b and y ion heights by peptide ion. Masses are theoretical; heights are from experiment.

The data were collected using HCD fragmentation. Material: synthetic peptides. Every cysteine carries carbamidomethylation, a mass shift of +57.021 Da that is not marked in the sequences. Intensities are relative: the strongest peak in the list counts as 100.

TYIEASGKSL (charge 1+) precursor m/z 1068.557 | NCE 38
<peaks>
265.118 = 100 b2
347.229 = 9 y3
378.202 = 21 b3
404.250 = 7 y4
491.282 = 5 y5
507.245 = 7 b4
</peaks>

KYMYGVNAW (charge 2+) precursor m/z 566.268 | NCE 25
<peaks>
205.097 = 93 y1
276.134 = 31 y2
292.166 = 3 b2
371.683 = 3 b6^2
390.177 = 10 y3
423.206 = 17 b3
428.705 = 7 b7^2
464.223 = 10 b8^2
546.267 = 3 y5
586.269 = 17 b4
643.291 = 13 b5
709.330 = 5 y6
742.359 = 43 b6
840.371 = 5 y7
856.402 = 44 b7
927.439 = 100 b8
</peaks>

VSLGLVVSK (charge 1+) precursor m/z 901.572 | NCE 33
<peaks>
147.113 = 10 y1
187.108 = 11 b2
234.145 = 41 y2
300.192 = 5 b3
333.213 = 52 y3
357.213 = 53 b4
432.282 = 52 y4
470.297 = 100 b5
545.366 = 10 y5
569.366 = 51 b6
602.387 = 25 y6
668.434 = 10 b7
715.471 = 16 y7
802.503 = 10 y8
</peaks>

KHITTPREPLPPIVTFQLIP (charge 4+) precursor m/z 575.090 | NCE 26
<peaks>
116.071 = 100 y1
229.155 = 6 y2
379.245 = 2 b3
391.896 = 3 b10^3
424.247 = 21 b11^3
456.598 = 7 b12^3
482.272 = 2 b8^2
494.293 = 1 b13^3
527.315 = 10 b14^3
560.998 = 20 b15^3
581.341 = 2 b5
587.341 = 79 b10^2
610.021 = 6 b16^3
635.867 = 10 b11^2
652.707 = 20 b17^3
684.393 = 14 b12^2
690.402 = 21 b18^3
728.096 = 3 b19^3
740.935 = 53 b13^2
790.470 = 50 b14^2
840.993 = 50 b15^2
914.528 = 21 b16^2
978.557 = 70 b17^2
1035.099 = 32 b18^2
</peaks>

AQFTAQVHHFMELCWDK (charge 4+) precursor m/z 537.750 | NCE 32
<peaks>
147.113 = 25 y1
200.103 = 93 b2
262.140 = 31 y2
304.628 = 6 y4^2
347.171 = 7 b3
361.171 = 5 y5^2
448.219 = 46 y3
510.754 = 7 b9^2
519.256 = 3 b5
567.594 = 10 y13^3
584.288 = 7 b10^2
601.276 = 17 y14^3
608.250 = 67 y4
633.276 = 26 y9^2
647.315 = 2 b6
649.809 = 2 b11^2
650.299 = 20 y15^3
701.805 = 40 y10^2
714.330 = 11 b12^2
721.334 = 37 y5
751.339 = 30 y11^2
770.872 = 1 b13^2
815.369 = 18 y12^2
850.376 = 32 y6
850.887 = 100 y13^2
883.442 = 1 b8
901.411 = 51 y14^2
981.417 = 23 y7
1020.501 = 2 b9
1128.485 = 21 y8
1265.544 = 18 y9
1402.603 = 5 y10
1501.672 = 2 y11
</peaks>

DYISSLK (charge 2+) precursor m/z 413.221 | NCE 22
<peaks>
147.113 = 3 y1
260.197 = 2 y2
274.176 = 1 y5^2
279.098 = 33 b2
347.229 = 4 y3
355.708 = 4 y6^2
392.182 = 3 b3
434.261 = 50 y4
479.214 = 1 b4
547.345 = 100 y5
710.408 = 1 y6
</peaks>

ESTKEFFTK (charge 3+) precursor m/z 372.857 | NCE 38
<peaks>
147.113 = 84 y1
198.118 = 1 y3^2
248.160 = 100 y2
395.229 = 37 y3
400.221 = 2 y6^2
446.225 = 6 b4
542.297 = 12 y4
575.267 = 2 b5
671.340 = 11 y5
799.435 = 4 y6
</peaks>

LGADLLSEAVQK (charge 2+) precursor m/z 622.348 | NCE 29
<peaks>
147.113 = 10 y1
171.113 = 34 b2
242.150 = 15 b3
275.171 = 15 y2
357.177 = 46 b4
374.240 = 10 y3
444.263 = 1 y8^2
445.277 = 15 y4
470.261 = 29 b5
574.320 = 15 y5
583.345 = 10 b6
661.352 = 100 y6
670.377 = 2 b7
774.436 = 91 y7
799.420 = 2 b8
870.457 = 3 b9
887.520 = 29 y8
969.525 = 2 b10
1002.547 = 34 y9
1073.584 = 17 y10
1097.584 = 1 b11
1130.605 = 40 y11
</peaks>

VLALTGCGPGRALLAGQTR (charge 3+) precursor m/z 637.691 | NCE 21
<peaks>
213.160 = 33 b2
284.197 = 25 b3
397.281 = 7 b4
461.247 = 7 y4
498.329 = 6 b5
532.284 = 9 y5
541.792 = 3 b11^2
570.336 = 3 y11^2
577.311 = 9 b12^2
598.847 = 8 y12^2
633.853 = 9 b13^2
645.368 = 13 y6
678.862 = 6 y13^2
690.395 = 7 b14^2
707.373 = 47 y14^2
725.914 = 5 b15^2
757.896 = 59 y15^2
814.438 = 35 y16^2
849.957 = 100 y17^2
906.499 = 7 y18^2
</peaks>